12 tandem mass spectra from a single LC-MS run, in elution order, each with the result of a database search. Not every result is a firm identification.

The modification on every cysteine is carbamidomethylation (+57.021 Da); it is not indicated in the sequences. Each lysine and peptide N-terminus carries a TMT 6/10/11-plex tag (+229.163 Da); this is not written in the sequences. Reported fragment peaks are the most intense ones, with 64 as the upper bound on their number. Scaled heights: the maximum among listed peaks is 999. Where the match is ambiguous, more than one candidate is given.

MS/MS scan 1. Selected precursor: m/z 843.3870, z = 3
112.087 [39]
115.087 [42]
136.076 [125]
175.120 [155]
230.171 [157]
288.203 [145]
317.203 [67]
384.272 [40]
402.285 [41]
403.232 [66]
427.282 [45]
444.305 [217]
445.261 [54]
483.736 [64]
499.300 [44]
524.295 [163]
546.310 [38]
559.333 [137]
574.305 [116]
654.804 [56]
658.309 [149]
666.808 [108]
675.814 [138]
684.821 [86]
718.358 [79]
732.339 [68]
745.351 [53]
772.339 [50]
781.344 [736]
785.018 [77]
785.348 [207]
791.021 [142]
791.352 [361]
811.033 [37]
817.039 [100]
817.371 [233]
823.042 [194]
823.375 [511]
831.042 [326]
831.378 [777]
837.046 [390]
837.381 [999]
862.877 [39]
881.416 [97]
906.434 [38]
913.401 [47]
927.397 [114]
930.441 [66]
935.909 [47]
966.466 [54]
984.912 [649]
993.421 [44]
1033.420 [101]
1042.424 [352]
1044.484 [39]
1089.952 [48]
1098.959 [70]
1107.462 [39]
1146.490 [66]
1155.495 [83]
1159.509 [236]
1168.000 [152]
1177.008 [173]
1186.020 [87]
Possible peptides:
- SQESGYYDRMDYEDDRLR selected as M+1 - 99%
Molecular formula: C103[13C]4H160N29[15N]O39S; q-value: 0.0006; Precursor neutral mass: 2527.139 Da (M+1 peak)
Assignments: 837.381 parent-NH3^3+, 781.344 b11^2+, 984.912 b14^2+, 837.046 parent-H2O^3+, 1042.424 b15^2+, 1159.509 b8, 444.305 y3, 1177.008 b17^2+, 230.171 tag ion, 175.120 y1, 658.309 b9^2+, 288.203 y2, 675.814 y10-H2O^2+, 559.333 y4, 136.076 Imm-Y, 574.305 b3, 927.397 b13^2+, 1033.420 b15-H2O^2+, 881.416 b6, 684.821 y10^2+, 718.358 b5, 317.203 b1, 483.736 y7^2+, 445.261 b2, 966.466 y7, 772.339 b11-H2O^2+, 427.282 y3-NH3, 112.087 Imm-R-NH3, 1044.484 b7, 862.877 b12^2+, 546.310 a3

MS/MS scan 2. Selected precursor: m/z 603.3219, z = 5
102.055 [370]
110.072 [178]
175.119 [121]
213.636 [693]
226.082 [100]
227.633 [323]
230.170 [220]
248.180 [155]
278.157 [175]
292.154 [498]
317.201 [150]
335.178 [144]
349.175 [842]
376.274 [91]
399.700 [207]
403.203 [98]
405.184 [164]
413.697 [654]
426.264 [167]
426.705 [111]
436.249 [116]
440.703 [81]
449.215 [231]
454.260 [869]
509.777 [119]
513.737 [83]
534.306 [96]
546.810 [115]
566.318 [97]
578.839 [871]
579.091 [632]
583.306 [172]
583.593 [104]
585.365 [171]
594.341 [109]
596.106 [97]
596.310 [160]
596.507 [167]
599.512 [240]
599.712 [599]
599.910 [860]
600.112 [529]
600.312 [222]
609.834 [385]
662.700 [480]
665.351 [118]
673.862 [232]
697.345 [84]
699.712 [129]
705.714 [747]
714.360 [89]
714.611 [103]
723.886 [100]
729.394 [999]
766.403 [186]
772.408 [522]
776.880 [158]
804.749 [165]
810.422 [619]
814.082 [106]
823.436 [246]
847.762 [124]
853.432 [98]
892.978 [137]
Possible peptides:
- SHENEAEALRGEIQSLKEENNR selected as M+1 - 99%
Molecular formula: C119[13C]8H209N37[15N]2O45; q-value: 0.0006; Precursor neutral mass: 3011.573 Da (M+1 peak)
Assignments: 729.394 y17^3+, 454.260 b2, 599.910 parent-NH3^5+ iso1, 349.175 b4^2+, 705.714 y16^3+, 413.697 b5^2+, 810.422 y19^3+, 599.712 parent-NH3^5+, 600.112 parent-NH3^5+ iso2, 772.408 y18^3+, 292.154 b3^2+, 662.700 y15^3+, 609.834 y8^2+, 102.055 Imm-E, 227.633 b2^2+, 823.436 y12^2+, 599.512 parent-H2O^5+, 673.862 y9^2+, 449.215 b6^2+, 600.312 parent-NH3^5+ iso3, 230.170 tag ion, 110.072 Imm-H, 583.306 b3, 426.264 a2, 405.184 b5-NH3^2+, 776.880 b12^2+, 317.201 b1, 892.978 y13-NH3^2+, 175.119 y1, 509.777 y6^2+, 436.249 b2-H2O, 403.203 y3, 853.432 y20^3+, 566.318 y7^2+, 697.345 b4, 513.737 b7^2+, 440.703 b6-NH3^2+

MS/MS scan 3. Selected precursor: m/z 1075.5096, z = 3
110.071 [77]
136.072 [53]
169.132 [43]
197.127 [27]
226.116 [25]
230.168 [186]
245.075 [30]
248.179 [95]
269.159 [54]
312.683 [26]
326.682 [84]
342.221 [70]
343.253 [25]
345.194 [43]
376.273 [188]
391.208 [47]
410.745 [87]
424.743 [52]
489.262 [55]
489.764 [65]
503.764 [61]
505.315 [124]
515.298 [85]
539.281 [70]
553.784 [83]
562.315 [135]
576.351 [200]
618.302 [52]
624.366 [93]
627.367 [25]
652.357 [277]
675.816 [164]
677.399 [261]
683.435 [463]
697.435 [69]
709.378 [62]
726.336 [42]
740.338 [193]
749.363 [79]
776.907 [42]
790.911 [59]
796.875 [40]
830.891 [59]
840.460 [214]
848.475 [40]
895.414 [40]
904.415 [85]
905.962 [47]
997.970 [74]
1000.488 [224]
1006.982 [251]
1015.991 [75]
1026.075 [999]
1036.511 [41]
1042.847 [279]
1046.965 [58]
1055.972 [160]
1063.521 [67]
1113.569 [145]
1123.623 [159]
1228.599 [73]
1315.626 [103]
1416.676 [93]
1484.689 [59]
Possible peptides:
- ITRT[Phospho]PQASTYSYETSDLCYTAEK selected as M+1 - 85%
- IT[Phospho]RTPQASTYSYETSDLCYTAEK selected as M+1 - 15%
Localization is not certain.
Molecular formula: C131[13C]8H218N31[15N]2O50PS; Precursor neutral mass: 3223.507 Da (M+1 peak)
Assignments for the leading candidate: 683.435 b4-H3PO4, 677.399 y4, 1006.982 b16-H3PO4^2+, 1000.488 y6, 840.460 y5, 576.351 y3, 376.273 y1, 230.168 tag ion, 1055.972 b16^2+, 1113.569 y7, 505.315 y2, 1315.626 y9, 1416.676 y10, 904.415 b13^2+, 749.363 b11-H2O^2+, 1228.599 y8, 342.221 b4-H3PO4^2+, 539.281 b7^2+, 1063.521 b17-H3PO4^2+, 709.378 b11-H3PO4^2+, 503.764 b6^2+, 790.911 b12-H3PO4^2+, 830.891 b12-H2O^2+, 1046.965 b16-H2O^2+, 136.072 Imm-Y, 391.208 b4^2+, 905.962 b14-H3PO4^2+, 895.414 b13-H2O^2+, 343.253 b1, 226.116 int PQ

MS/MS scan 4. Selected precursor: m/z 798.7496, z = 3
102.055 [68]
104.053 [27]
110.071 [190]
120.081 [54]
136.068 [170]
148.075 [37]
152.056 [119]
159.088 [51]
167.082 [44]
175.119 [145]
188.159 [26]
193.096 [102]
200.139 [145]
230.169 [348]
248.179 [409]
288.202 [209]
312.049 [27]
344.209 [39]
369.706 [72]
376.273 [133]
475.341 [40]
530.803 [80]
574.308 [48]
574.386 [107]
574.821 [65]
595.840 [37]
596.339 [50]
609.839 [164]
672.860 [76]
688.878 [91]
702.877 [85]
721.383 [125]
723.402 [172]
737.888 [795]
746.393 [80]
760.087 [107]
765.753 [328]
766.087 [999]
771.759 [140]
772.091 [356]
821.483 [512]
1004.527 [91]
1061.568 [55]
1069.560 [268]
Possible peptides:
- NTEKESAWS[Phospho]PPPIEIR selected as M+2 - 99%
Molecular formula: C98[13C]8H169N24[15N]2O34P; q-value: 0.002; Precursor neutral mass: 2393.227 Da (M+2 peak)
Assignments: 821.483 y7, 230.169 tag ion, 288.202 y2, 609.839 b7^2+, 175.119 y1, 702.877 b8^2+, 530.803 b5^2+, 102.055 Imm-E, 574.308 b3, 344.209 b1

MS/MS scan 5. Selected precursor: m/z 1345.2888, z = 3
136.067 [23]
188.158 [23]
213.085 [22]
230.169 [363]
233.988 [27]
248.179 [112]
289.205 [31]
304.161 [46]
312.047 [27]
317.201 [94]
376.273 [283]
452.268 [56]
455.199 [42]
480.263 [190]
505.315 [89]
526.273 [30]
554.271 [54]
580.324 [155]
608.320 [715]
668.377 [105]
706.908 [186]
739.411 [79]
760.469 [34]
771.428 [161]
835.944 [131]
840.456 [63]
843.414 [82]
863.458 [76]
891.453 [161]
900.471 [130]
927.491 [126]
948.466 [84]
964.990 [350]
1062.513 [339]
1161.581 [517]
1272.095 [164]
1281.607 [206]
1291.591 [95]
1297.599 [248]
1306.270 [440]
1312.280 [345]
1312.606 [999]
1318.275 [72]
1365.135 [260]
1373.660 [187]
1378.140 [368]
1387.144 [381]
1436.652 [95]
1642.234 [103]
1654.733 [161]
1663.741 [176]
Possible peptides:
- SYQPWGNVPDANYTS[Phospho]DEEEEKQSTAYEK selected as M+1 - 55%
- SYQPWGNVPDANYT[Phospho]SDEEEEKQSTAYEK selected as M+1 - 30%
- SYQPWGNVPDANY[Phospho]TSDEEEEKQSTAYEK selected as M+1 - 10%
Localization is not certain.
Precursor neutral mass: 4032.845 Da (M+1 peak)
Assignments for the leading candidate: 1312.606 parent-H3PO4^3+ iso1, 608.320 b3, 1161.581 b8, 230.169 tag ion, 964.990 y12^2+, 1312.280 parent-H3PO4^3+, 1062.513 b7, 376.273 y1, 1281.607 y18-H3PO4^2+, 480.263 b2, 1373.660 b10, 706.908 y8^2+, 771.428 y9^2+, 891.453 b5, 580.324 a3, 835.944 y10^2+, 900.471 y11^2+, 927.491 y6, 668.377 y3, 317.201 b1, 505.315 y2, 948.466 b6, 739.411 y4, 863.458 a5, 840.456 y5, 452.268 a2, 554.271 int PWGNV, 455.199 int PWGN, 289.205 a1, 213.085 int PD

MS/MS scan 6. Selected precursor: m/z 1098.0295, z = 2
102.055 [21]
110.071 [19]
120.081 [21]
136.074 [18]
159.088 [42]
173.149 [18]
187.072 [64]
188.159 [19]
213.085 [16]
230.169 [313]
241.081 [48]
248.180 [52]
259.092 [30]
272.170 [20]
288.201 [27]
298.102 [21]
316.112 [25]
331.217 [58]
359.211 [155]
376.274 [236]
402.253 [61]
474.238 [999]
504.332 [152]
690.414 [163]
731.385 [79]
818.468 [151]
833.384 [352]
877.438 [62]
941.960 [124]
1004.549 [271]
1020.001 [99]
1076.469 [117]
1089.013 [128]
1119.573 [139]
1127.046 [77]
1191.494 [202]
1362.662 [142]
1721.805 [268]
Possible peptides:
- EDPFDQDDWGAWQK - 99%
Molecular formula: C94[13C]8H141N21[15N]2O31; Precursor neutral mass: 2194.044 Da; Peptide ends: one end was not made by the enzyme
Assignments: 474.238 b2, 833.384 b5, 230.169 tag ion, 1004.549 y6, 1721.805 y12, 376.274 y1, 1191.494 b8, 690.414 y3, 359.211 b1, 504.332 y2, 818.468 y5, 1362.662 y9, 1119.573 y7, 1089.013 parent-H2O^2+, 1076.469 b7, 331.217 a1, 102.055 Imm-E, 120.081 Imm-F, 213.085 int DP

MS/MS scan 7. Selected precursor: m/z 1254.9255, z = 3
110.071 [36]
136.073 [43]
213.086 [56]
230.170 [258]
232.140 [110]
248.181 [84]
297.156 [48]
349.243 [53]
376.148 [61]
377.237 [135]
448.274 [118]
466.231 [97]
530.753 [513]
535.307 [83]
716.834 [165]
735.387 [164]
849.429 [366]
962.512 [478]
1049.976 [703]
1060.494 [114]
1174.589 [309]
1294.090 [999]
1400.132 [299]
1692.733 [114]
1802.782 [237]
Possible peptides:
- FASAENIPDLPYDYSSSLESVADETSPEREGR selected as M+2 - 90%
Molecular formula: C159[13C]4H247N40[15N]O61; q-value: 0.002; Precursor neutral mass: 3761.755 Da (M+2 peak)
Assignments: 1294.090 y23^2+, 1049.976 y19^2+, 530.753 y9^2+, 962.512 b7, 849.429 b6, 1174.589 b9, 1400.132 y25^2+, 230.170 tag ion, 716.834 y13^2+, 735.387 b5, 377.237 b1, 448.274 b2, 1060.494 y9, 232.140 y2, 466.231 y8^2+, 535.307 b3, 376.148 int PYD, 213.086 int PD, 349.243 a1, 136.073 Imm-Y

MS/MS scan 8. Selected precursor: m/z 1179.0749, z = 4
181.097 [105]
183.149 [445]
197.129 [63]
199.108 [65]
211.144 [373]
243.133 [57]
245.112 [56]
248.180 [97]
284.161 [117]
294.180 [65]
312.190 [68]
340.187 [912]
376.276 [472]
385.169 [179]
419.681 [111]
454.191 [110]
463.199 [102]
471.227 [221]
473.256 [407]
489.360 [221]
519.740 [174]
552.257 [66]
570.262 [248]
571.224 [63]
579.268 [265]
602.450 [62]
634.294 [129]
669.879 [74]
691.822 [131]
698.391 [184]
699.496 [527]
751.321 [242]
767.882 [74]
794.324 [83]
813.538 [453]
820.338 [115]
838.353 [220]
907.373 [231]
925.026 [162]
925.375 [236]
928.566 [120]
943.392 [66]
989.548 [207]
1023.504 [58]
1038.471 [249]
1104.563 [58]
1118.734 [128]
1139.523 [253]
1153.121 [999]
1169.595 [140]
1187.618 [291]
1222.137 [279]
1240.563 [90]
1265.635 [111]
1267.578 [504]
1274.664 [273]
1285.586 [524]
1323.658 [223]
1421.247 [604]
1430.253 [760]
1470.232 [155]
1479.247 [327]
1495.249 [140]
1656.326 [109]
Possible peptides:
- SSS[Phospho]PTSSLTQPIEMPTLSSS[Phospho]PTEERPTVGPGQQDNPLLK selected as M+1 - 25%
- SSS[Phospho]PTS[Phospho]SLTQPIEMPTLSSSPTEERPTVGPGQQDNPLLK selected as M+1 - 10%
- SS[Phospho]SPTSSLTQPIEMPTLSSS[Phospho]PTEERPTVGPGQQDNPLLK selected as M+1 - 10%
- SSS[Phospho]PT[Phospho]SSLTQPIEMPTLSSSPTEERPTVGPGQQDNPLLK selected as M+1 - 5%
Localization is not certain.
Precursor neutral mass: 4712.270 Da (M+1 peak)
Assignments for the leading candidate: 1153.121 y19^2+, 340.187 int PIE, 1430.253 y25-H3PO4^2+, 699.496 y4, 1285.586 b10, 1267.578 b10-H2O, 376.276 y1, 813.538 y5, 183.149 int PI-CO, 473.256 b3-H3PO4, 211.144 int PI, 1479.247 y25^2+, 1187.618 b10-H3PO4, 1274.664 y22-H3PO4^2+, 1139.523 b9-H2O, 1038.471 b8-H2O, 751.321 b5-H2O, 1323.658 y22^2+, 489.360 y2, 471.227 int PIEM, 838.353 b6-H2O, 989.548 y16^2+, 698.391 y11^2+, 925.026 y15^2+, 1470.232 y25-H2O^2+, 928.566 y6, 181.097 int PT-H2O, 669.879 y10^2+, 312.190 int PTL, 943.392 b7, 294.180 int PTL-H2O, 199.108 int PT, 243.133 int IE

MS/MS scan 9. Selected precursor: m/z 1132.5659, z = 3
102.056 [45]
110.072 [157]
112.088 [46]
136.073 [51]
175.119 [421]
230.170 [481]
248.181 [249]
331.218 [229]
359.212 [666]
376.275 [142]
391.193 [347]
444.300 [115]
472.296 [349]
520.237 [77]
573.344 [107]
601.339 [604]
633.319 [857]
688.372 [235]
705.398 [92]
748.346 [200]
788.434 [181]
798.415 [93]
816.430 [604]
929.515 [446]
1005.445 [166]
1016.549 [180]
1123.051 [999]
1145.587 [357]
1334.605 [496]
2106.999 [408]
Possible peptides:
- ELLT[Phospho]MQLVDWHQLQADSFIQDERLR selected as M+2 - 80%
- ELLTMQLVDWHQLQADS[Phospho]FIQDERLR selected as M+2 - 10%
Localization is not certain.
Precursor neutral mass: 3394.676 Da (M+2 peak)
Assignments for the leading candidate: 359.212 b1, 816.430 y6, 230.170 tag ion, 929.515 y7, 175.119 y1, 472.296 b2, 688.372 y5, 331.218 a1, 110.072 Imm-H, 444.300 y3, 573.344 y4, 798.415 y6-H2O, 112.088 Imm-R-NH3, 102.056 Imm-E

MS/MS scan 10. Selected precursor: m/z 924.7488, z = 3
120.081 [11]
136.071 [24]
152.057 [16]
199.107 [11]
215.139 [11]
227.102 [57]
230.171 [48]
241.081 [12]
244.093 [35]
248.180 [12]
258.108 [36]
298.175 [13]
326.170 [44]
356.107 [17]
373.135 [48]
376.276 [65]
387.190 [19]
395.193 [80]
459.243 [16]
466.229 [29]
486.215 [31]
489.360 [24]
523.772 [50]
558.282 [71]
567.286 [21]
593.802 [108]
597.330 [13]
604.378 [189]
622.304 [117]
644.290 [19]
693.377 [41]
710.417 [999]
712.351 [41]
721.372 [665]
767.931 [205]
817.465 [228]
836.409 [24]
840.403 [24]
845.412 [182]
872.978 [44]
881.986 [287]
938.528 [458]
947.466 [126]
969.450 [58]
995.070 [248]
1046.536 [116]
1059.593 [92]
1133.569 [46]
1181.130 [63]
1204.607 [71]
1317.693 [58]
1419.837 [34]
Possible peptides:
- SALEAESESLDSFTADSDSTS[Phospho]RR selected as M+2 - 15%
- SALEAESESLDSFTADSDS[Phospho]TSRR selected as M+2 - 10%
- SALEAESESLDSFTADS[Phospho]DSTSRR selected as M+2 - 10%
Localization is not certain.
Precursor neutral mass: 2771.225 Da (M+2 peak)
Assignments for the leading candidate: 1046.536 b8, 230.171 tag ion, 1133.569 b9, 120.081 Imm-F

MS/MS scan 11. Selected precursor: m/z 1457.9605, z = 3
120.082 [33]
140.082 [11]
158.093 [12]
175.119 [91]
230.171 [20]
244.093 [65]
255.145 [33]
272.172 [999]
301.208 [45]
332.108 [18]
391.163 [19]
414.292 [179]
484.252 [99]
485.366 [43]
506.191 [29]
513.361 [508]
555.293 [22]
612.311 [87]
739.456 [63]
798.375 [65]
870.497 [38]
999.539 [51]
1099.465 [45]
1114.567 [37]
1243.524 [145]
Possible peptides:
- ALVPEMEDEDEEDDSEDAINEFDFLGSGEDGEGAPDPR selected as M+2 - 80%
- ALVPEMEDEDEEDDSEDAIN[Deamidated]EFDFLGSGEDGEGAPDPR selected as M+1 - 10%
The 1 Da shift has two readings: isotope or deamidation.
Precursor neutral mass: 4370.860 Da (M+2 peak)
Assignments for the leading candidate: 272.172 y2, 513.361 b3, 414.292 b2, 1243.524 y13, 484.252 y4, 175.119 y1, 612.311 y6, 798.375 y8, 244.093 int NE, 739.456 b5, 999.539 b7, 301.208 b1, 1099.465 y11, 485.366 a3, 870.497 b6, 1114.567 b8, 255.145 y2-NH3, 120.082 Imm-F, 506.191 int NEFD, 555.293 y5, 230.171 tag ion, 391.163 int NEF, 332.108 int DSE, 158.093 y1-NH3

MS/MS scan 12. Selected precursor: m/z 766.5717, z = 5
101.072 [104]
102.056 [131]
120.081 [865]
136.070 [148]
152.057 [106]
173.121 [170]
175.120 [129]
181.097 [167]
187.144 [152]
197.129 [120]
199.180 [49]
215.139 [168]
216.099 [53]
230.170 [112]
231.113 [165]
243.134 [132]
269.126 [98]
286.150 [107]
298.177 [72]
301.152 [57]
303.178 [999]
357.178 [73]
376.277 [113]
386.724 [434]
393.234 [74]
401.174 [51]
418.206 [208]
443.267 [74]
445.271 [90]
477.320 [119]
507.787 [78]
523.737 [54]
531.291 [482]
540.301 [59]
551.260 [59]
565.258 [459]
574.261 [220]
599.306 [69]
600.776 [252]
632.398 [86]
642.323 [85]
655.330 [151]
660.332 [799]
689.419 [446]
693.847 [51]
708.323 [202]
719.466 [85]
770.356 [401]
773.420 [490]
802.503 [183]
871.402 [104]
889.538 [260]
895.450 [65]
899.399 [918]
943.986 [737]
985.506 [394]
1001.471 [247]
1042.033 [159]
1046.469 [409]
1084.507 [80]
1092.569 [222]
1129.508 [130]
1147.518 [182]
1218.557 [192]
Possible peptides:
- YFDDEFTAQSITIT[Phospho]PPDRYDSLGLLELDQR selected as M+1 - 95%
Molecular formula: C165[13C]4H257N39[15N]O59P; Precursor neutral mass: 3827.822 Da (M+1 peak)
Assignments: 303.178 y2, 899.399 b5, 120.081 Imm-F, 660.332 y5, 943.986 y16^2+, 773.420 y6, 531.291 y4, 1046.469 b6, 770.356 b4, 985.506 y17-H3PO4^2+, 1092.569 y19-H3PO4^2+, 418.206 y3, 1218.557 b8, 1147.518 b7, 215.139 int IT, 187.144 int IT-CO, 655.330 b3, 243.134 int LE, 102.056 Imm-E, 1129.508 b7-H2O, 175.120 y1, 197.129 int IT-H2O, 230.170 tag ion, 286.150 y2-NH3, 101.072 Imm-Q, 871.402 a5, 642.323 y5-H2O, 393.234 b1, 357.178 int LDQ, 540.301 b2, 301.152 int TAQ, 216.099 int QS

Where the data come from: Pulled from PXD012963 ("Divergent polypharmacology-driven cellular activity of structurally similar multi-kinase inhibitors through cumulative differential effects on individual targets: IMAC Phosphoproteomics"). The sample was prepared from Homo sapiens. Peptides were produced with trypsin as the protease. Instrument of acquisition: Q Exactive.